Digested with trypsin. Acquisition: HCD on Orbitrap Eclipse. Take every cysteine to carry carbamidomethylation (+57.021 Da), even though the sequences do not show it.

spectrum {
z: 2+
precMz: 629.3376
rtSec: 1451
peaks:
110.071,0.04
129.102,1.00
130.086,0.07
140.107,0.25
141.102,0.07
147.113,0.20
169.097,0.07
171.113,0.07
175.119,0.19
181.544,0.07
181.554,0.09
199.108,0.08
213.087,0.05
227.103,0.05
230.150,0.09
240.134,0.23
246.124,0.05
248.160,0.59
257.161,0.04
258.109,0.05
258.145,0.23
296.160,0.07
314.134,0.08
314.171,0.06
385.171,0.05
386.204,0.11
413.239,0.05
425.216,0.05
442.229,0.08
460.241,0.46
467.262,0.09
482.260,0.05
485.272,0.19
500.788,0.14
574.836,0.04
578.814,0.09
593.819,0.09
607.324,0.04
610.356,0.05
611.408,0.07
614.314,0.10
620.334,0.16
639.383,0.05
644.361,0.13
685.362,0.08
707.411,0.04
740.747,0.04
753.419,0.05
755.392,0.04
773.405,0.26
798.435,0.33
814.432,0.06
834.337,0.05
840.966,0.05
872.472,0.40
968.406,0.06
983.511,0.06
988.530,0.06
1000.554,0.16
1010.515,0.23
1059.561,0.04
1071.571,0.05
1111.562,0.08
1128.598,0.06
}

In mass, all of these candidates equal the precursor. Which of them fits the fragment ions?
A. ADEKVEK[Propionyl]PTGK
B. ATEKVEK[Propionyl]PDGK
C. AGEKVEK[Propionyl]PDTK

The peptide is AGEKVEK[Propionyl]PDTK (C). The b and y ion matches total 3 for A, 3 for B and 15 for C.

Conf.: 0.90
Marked peaks:
- 129.10: y1-H2O
- 248.16: y2
- 460.24: y4
- 872.47: y7
- 798.44: b7
- 773.41: y6
- 1010.52: b9
- 240.13: internal EK-H2O
- 258.15: internal EK
- 147.11: y1
- 485.27: b5
- 620.33: precursor-H2O^2+
- 500.79: y8^2+
- 644.36: y5
- 386.20: b4
- 614.31: b6
- 230.15: y2-H2O
- 467.26: b5-H2O
- 593.82: y10^2+
- 442.23: y4-H2O
- 314.13: internal PDT
- 1111.56: b10
- 130.09: y1-NH3
- 314.17: y5-NH3^2+
- 413.24: internal VEK[Propionyl]
- 258.11: b3
- 213.09: internal PD
- 755.39: y6-H2O